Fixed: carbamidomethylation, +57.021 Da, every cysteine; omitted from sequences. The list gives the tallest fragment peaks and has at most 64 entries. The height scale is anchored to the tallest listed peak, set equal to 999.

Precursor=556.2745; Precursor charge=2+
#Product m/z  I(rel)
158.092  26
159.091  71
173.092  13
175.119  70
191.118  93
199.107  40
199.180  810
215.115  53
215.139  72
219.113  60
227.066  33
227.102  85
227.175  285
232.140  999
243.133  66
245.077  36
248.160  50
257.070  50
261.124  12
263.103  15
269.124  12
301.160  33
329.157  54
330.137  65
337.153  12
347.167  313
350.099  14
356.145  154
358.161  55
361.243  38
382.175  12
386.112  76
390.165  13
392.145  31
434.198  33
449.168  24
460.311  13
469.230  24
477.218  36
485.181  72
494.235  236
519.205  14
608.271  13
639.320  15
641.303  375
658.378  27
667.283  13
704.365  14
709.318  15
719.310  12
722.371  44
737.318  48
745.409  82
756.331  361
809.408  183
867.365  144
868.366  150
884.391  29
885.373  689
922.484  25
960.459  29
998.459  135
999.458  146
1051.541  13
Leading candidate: LLQ[Deamidated]DFFN[Deamidated]GR
ID confidence: 0.99
Mods: deamidation on Q3 and deamidation on N7
Calculated monoisotopic mass: 1110.5346 Da
Mass error: -0.1 ppm
Intensity explained: 76%
Neutral mass: 1110.534 Da
Order not shown by the fragments: none
Annotated peaks:
* 232.140 = y2
* 199.180 = a2
* 885.373 = y7
* 641.303 = y5
* 756.331 = y6
* 347.167 = y3
* 227.175 = b2
* 494.235 = y4
* 868.366 = y7-H2O 13C
* 999.458 = y8 13C
* 867.365 = y7-H2O
* 998.459 = y8
* 215.139 = int. LQ[Deamidated]-CO
* 175.119 = y1
* 243.133 = int. LQ[Deamidated]
* 330.137 = y3-NH3
* 358.161 = int. LQ[Deamidated]D
* 329.157 = y3-H2O
* 215.115 = y2-NH3
* 245.077 = int. Q[Deamidated]D
* 392.145 = int. Q[Deamidated]DF
* 158.092 = y1-NH3
* 263.103 = int. DF

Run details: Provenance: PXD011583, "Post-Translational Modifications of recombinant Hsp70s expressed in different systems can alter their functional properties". The study examines post-translational modifications (phosphorylation, ubiquitination, acetylation) of recombinant Hsp70 proteins produced in different expression systems, and whether these modifications alter their functional properties. Purified proteins were separated by SDS-PAGE and gel sections were analysed by LC-MS/MS with an inclusion list of predicted modified peptides. MS/MS acquired on Q Exactive.